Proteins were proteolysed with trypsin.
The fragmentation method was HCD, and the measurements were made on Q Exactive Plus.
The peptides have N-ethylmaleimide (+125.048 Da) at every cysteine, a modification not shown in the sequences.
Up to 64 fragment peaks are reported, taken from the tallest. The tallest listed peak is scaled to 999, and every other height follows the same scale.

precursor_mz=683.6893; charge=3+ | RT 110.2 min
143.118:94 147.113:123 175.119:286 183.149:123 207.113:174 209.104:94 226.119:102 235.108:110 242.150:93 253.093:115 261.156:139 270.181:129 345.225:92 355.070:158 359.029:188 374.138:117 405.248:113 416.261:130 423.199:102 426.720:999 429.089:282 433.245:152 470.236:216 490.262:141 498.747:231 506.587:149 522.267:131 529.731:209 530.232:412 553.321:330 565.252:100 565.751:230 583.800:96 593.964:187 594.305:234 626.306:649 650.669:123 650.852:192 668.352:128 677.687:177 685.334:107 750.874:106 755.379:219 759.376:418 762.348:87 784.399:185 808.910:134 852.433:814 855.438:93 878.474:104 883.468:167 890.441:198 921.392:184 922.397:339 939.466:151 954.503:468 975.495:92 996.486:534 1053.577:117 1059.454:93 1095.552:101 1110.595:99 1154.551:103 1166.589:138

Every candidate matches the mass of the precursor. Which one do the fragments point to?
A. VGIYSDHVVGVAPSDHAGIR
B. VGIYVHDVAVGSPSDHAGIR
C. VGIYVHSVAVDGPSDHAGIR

VGIYVHDVAVGSPSDHAGIR, choice B.

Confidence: 99%
Peak identities:
175.119 → y1
209.104 → internal-HA
242.150 → internal-AGI
253.093 → internal-HD
270.181 → b3
345.225 → y3
405.248 → a4
416.261 → y4
423.199 → internal-HDVA
426.720 → y8^2
433.245 → b4
470.236 → y9^2
498.747 → y10^2
553.321 → y5
583.800 → y12^2
593.964 → y17^3
650.669 → y19^3
668.352 → y6
677.687 → prec-18^3
755.379 → y7
759.376 → y15^2
784.399 → b7
808.910 → y16^2
852.433 → y8
883.468 → b8
890.441 → y17^2
939.466 → y9
954.503 → b9
975.495 → y19^2
996.486 → y10
1053.577 → b10
1095.552 → y11
1110.595 → b11
1166.589 → y12